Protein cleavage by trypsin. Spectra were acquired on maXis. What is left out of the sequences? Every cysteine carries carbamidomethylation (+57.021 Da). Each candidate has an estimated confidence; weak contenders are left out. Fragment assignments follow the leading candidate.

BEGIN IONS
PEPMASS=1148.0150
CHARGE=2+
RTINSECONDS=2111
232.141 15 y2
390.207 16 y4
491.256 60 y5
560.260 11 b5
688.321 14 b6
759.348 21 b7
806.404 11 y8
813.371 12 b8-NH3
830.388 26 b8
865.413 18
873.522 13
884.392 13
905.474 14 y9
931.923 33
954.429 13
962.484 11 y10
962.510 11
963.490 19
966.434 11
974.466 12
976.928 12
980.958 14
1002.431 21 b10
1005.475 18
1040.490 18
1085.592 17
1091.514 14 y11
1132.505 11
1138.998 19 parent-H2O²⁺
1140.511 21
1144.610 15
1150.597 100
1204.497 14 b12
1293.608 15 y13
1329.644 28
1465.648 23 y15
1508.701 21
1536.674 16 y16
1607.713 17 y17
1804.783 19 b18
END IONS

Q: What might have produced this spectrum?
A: ITESEQAAGDSDEGVDSITTGGR
Confidence: firm

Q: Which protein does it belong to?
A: Protein CROWDED NUCLEI 3 (CRWN3, Q9CA42), residues 900 to 922; it is shared, with other genes numbering 3.